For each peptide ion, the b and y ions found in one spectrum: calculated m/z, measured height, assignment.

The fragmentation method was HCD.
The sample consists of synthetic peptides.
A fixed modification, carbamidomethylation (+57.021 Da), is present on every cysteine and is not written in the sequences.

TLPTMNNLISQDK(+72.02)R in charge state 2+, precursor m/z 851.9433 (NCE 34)
175.12 (36) "y1"; 215.14 (14) "b2"; 375.24 (71) "y2";
490.26 (11) "y3"; 618.32 (15) "y4"; 705.35 (100) "y5";
744.88 (28) "y12^2"; 818.44 (82) "y6"; 931.52 (36) "y7";
1045.56 (28) "y8"; 1159.61 (60) "y9"; 1290.65 (39) "y10";
1391.69 (22) "y11"; 1488.75 (47) "y12"

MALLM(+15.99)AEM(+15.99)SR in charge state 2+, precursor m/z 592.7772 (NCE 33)
175.12 (34) "y1"; 203.08 (100) "b2"; 262.15 (7) "y2";
316.17 (63) "b3"; 378.65 (13) "y6^2"; 409.19 (10) "y3";
429.25 (6) "b4"; 435.20 (25) "y7^2"; 491.74 (5) "y8^2";
527.26 (2) "y9^2"; 538.23 (18) "y4"; 609.27 (61) "y5";
756.30 (73) "y6"; 869.39 (46) "y7"; 982.47 (43) "y8";
1053.51 (10) "y9"

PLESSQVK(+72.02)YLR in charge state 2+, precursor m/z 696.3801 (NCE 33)
175.12 (14) "y1"; 211.14 (39) "b2"; 288.20 (6) "y2";
340.19 (17) "b3"; 427.22 (6) "b4"; 451.27 (12) "y3";
514.25 (1) "b5"; 642.31 (3) "b6"; 651.38 (19) "y4";
741.38 (2) "b7"; 750.45 (16) "y5"; 878.51 (15) "y6";
965.54 (26) "y7"; 1052.57 (66) "y8"; 1104.56 (1) "b9";
1181.62 (100) "y9"; 1294.70 (36) "y10"

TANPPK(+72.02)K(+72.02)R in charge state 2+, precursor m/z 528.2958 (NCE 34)
173.09 (23) "b2"; 175.12 (9) "y1"; 287.14 (5) "b3";
336.71 (19) "y4^2"; 375.24 (5) "y2"; 384.19 (1) "b4";
385.23 (89) "y5^2"; 442.25 (5) "y6^2"; 575.35 (5) "y3";
672.40 (50) "y4"; 769.46 (100) "y5"; 883.50 (21) "y6"

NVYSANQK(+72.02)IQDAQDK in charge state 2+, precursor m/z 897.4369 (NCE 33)
147.11 (32) "y1"; 214.12 (100) "b2"; 262.14 (24) "y2";
377.18 (50) "b3"; 390.20 (13) "y3"; 461.24 (52) "y4";
573.29 (11) "y9^2"; 576.26 (48) "y5"; 704.32 (84) "y6";
817.41 (91) "y7"; 1017.52 (74) "y8"; 1145.58 (16) "y9";
1259.62 (39) "y10"; 1330.66 (44) "y11"; 1417.69 (47) "y12";
1580.76 (38) "y13"